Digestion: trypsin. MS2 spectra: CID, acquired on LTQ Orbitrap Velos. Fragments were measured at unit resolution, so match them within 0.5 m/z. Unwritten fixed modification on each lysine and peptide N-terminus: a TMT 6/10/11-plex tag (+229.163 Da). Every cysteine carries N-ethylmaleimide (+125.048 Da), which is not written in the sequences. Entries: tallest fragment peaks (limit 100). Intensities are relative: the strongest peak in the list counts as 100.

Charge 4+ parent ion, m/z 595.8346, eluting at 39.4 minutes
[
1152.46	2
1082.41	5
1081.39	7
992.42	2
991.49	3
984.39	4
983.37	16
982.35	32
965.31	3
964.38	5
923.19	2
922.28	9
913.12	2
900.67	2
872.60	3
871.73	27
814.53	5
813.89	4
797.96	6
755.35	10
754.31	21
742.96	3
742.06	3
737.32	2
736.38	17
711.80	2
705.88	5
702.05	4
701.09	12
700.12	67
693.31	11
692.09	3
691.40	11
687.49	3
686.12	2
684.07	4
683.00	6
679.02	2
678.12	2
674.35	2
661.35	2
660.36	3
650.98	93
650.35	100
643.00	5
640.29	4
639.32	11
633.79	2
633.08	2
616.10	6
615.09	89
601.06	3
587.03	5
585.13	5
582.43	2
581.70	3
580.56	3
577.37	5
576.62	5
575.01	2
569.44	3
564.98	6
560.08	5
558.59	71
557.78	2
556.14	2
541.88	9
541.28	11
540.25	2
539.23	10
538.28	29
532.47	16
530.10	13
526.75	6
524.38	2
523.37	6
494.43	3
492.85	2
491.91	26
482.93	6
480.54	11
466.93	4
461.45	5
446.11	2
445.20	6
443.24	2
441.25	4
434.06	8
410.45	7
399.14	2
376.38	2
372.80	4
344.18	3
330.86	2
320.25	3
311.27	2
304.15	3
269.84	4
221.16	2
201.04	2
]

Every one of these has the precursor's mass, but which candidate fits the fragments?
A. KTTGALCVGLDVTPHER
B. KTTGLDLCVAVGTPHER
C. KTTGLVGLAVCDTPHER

C; KTTGLVGLAVCDTPHER. Compare the matched b and y ions: 14 for A, 18 for B and 30 for C.

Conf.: 99%
Assigned peaks:
304.15	y2+
441.25	y3+
480.54	b5++
491.91	y7++
530.10	b6++
532.47	y8-H2O++
538.28	y4+
539.23	y4+ M+1
541.28	y8++
558.59	b7++
615.09	b8++
639.32	y5+
640.29	y5+ M+1
650.35	b9++
691.40	b10-NH3++ or b10-H2O++
693.31	b15+++
700.12	b10++
736.38	y6-H2O+ or b16+++
754.31	y6+
755.35	y6+ M+1
871.73	b12++
922.28	b13++
964.38	y7-H2O+
965.31	y7-H2O+ M+1
982.35	y7+
983.37	y7+ M+1
1081.39	y8+
1082.41	y8+ M+1
1152.46	y9+